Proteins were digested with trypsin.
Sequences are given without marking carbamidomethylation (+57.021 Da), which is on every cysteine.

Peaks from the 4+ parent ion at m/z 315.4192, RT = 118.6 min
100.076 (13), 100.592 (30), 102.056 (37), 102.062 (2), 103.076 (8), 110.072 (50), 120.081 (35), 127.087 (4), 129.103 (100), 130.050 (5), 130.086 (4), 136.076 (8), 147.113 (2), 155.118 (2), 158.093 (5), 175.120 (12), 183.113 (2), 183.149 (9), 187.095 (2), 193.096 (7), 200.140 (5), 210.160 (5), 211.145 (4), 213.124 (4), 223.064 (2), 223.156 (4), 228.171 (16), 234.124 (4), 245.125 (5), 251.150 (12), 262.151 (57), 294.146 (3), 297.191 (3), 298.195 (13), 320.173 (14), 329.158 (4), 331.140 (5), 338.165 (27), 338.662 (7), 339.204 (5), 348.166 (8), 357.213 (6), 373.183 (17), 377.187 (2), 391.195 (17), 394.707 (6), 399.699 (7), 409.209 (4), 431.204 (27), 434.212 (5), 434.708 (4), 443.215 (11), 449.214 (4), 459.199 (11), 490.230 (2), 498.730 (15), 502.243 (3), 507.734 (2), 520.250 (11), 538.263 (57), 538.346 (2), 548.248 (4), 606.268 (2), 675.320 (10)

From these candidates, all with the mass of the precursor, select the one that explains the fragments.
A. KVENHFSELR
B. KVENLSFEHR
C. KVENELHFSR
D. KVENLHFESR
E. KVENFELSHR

(D)
b and y ion matches: 4 for A, 6 for B, 5 for C, 9 for D and 4 for E.

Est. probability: 0.99
Matched peaks: E immonium at 102.056, H immonium at 110.072, F immonium at 120.081, y1-NH3 at 158.093, y1 at 175.120, y3-H2O 2+ at 187.095, b2-H2O at 210.160, b2-NH3 at 211.145, int LH-CO at 223.156, b2 at 228.171, y2-NH3 at 245.125, int LH at 251.150, y2 at 262.151, y5-H2O 2+ at 329.158, y5 2+ at 338.165, b3-H2O at 339.204, b3 at 357.213, y3-H2O at 373.183, y3 at 391.195, y6 2+ at 394.707, y7-NH3 2+ at 443.215, y8-NH3 2+ at 507.734, y4-H2O at 520.250, y4 at 538.263, y5 at 675.320